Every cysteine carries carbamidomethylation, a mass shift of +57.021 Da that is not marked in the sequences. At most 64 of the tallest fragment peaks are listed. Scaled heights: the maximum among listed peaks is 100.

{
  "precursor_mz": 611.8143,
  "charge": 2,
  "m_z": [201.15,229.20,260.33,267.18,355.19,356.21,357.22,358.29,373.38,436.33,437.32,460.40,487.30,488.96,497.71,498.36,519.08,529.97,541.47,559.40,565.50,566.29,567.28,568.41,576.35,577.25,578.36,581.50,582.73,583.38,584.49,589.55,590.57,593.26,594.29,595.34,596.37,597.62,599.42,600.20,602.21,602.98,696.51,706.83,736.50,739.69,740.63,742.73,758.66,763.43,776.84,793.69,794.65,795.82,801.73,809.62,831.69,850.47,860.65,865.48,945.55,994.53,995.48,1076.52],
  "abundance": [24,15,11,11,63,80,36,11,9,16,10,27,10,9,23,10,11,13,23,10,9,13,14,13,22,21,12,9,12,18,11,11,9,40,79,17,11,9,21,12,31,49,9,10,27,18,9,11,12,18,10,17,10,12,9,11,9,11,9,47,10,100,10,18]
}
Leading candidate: DIEEEFSILK (prob. 0.99)
Backbone bonds with an ion: 7 of 9 | Measured neutral mass: 1221.614 Da
Ions assigned: 201.15 (a2+), 229.20 (b2+), 260.33 (y2+), 373.38 (y3+), 460.40 (y4+), 487.30 (b4+), 602.98 (precursor-H2O++), 736.50 (y6+), 763.43 (b6+), 850.47 (b7+), 865.48 (y7+), 945.55 (b8-H2O+), 994.53 (y8+), 995.48 (y8+ M+1), 1076.52 (b9+)

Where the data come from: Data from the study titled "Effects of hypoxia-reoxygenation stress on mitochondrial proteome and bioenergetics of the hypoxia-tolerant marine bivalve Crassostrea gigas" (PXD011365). The biological material was derived from Magallana gigas. Sample details: material: gill mitochondria; extract: phosphoprotein-enriched mitochondrial proteins. Peptides were generated by digestion with trypsin. Fragment tolerance: 0.5 m/z.